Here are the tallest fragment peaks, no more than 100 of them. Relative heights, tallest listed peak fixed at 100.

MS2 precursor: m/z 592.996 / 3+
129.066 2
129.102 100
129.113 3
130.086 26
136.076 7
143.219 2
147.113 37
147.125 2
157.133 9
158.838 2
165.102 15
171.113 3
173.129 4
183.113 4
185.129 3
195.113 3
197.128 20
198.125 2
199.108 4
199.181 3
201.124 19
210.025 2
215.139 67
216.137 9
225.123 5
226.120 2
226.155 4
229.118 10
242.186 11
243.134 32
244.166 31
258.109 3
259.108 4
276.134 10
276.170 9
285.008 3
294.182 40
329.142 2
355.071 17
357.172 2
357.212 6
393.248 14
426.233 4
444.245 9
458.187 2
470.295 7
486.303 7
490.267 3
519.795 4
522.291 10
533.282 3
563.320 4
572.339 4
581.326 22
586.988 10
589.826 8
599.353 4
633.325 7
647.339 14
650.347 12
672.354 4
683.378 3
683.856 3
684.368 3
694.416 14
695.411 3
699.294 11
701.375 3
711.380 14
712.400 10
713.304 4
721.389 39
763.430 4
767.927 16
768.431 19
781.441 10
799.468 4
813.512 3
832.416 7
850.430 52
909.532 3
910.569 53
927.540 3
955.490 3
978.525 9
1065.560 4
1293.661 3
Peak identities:
- 129.102: y1-H2O
- 130.086: y1-NH3
- 147.113: y1
- 173.129: int(LS-CO)
- 183.113: int(LS-H2O)
- 197.128: y3 2+
- 201.124: int(LS)
- 215.139: a2
- 225.123: b2-H2O
- 229.118: int(DL)
- 242.186: int(LK)
- 243.134: b2
- 258.109: int(QE)
- 276.170: y2-H2O
- 294.182: y2
- 329.142: int(EAQ)
- 357.212: int(LKD)
- 393.248: y3
- 444.245: int(KDLS)
- 458.187: int(EAQE)
- 470.295: int(LLKD)
- 519.795: b9-H2O 2+
- 522.291: y4
- 533.282: y9 2+
- 581.326: b5-H2O
- 586.988: p-H2O 3+
- 589.826: y10 2+
- 633.325: y5-NH3
- 647.339: y11 2+
- 650.347: y5
- 683.856: b12-H2O 2+
- 684.368: b12-NH3 2+
- 694.416: b6-H2O
- 711.380: y12 2+
- 721.389: y6
- 767.927: y13 2+
- 768.431: y13 2+ isotope
- 781.441: b7-H2O
- 799.468: b7
- 832.416: y7-H2O
- 850.430: y7
- 909.532: b8-H2O
- 927.540: b8
- 978.525: y8
- 1065.560: y9
- 1293.661: y11
Possible identities: {"ELLKDLSKEAQEVFK": 0.99}
Modified residues: none
Intensity explained: 73%
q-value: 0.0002
Protein: Apolipoprotein B-100 (APOB, P04114)
Residues: 4271-4285
Protein's organism: Homo sapiens
Observed mass: 1775.966 Da
Order not fixed by the main ion series: E1-L2

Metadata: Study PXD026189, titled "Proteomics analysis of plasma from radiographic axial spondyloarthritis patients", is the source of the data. The biological material was derived from Homo sapiens. Sample conditions: material: depleted plasma; treatment: adalimumab; clinical group: axial spondyloarthritis, responder. The peptides result from digestion with trypsin. Recorded on Q Exactive HF.